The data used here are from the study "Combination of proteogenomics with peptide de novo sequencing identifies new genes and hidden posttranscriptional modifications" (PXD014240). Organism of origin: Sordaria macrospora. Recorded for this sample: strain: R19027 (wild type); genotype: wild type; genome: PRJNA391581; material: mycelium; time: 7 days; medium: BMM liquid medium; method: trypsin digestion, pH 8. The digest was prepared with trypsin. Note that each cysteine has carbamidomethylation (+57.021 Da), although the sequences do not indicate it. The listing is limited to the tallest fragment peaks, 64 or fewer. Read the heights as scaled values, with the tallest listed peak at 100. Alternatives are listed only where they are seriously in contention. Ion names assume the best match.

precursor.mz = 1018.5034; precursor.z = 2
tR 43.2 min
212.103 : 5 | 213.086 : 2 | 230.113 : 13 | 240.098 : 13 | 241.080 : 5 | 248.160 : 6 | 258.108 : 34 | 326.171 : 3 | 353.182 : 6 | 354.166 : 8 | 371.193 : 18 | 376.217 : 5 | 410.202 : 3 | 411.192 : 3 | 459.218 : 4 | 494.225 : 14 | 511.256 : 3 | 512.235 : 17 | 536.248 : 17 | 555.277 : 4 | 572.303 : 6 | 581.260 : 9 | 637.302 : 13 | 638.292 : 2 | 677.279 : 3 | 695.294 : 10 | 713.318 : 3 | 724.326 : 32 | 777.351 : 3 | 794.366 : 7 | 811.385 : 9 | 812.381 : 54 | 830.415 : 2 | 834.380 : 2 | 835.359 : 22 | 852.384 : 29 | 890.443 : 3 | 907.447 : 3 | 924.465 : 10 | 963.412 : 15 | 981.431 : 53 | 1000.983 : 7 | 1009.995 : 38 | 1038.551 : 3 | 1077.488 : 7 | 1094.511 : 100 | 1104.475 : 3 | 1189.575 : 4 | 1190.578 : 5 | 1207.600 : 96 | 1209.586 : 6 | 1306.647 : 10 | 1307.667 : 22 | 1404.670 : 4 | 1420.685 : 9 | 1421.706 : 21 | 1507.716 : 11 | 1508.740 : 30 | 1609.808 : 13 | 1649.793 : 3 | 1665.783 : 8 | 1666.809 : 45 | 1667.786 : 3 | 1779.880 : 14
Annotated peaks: y2 +TK at 248.160 | y3 +Q at 376.217 | y4 +C at 536.248 | y5 +T at 637.302 | y6 +S at 724.326 | y7 +Q at 852.384 | y8 +E at 981.431 | y9 +L at 1094.511 | y10 +I at 1207.600 | y11 +V at 1306.647 | y12 +N at 1420.685 | y13 +S at 1507.716 | y15 +GT at 1665.783 | b2 +QE at 258.108 | b3 +I at 371.193 | y7-H2O at 834.380 | y7-NH3 at 835.359 | y8-H2O at 963.412 | y9-NH3 at 1077.488 | y10-H2O at 1189.575 | y10-NH3 at 1190.578 | b2-H2O at 240.098 | b2-NH3 at 241.080 | b3-H2O at 353.182 | b3-NH3 at 354.166 | b4-H2O at 410.202 | b4-NH3 at 411.192 | b5-H2O at 511.256 | b5-NH3 at 512.235 | b7-NH3 at 713.318 | b8-H2O at 811.385 | b8-NH3 at 812.381 | b9-H2O at 924.465 | b10-NH3 at 1038.551 | a2 at 230.113 | precursor-NH3++ at 1009.995
Assignment: QEIGTSNVILEQSTCQTK
Confidence in the match: near certain
Also possible: none close
Molecular formula: C83H142N24O33S
Monoisotopic mass: 2034.9892 Da
Bonds covered: 14 of 17
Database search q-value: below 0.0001
Taxon: Sordaria macrospora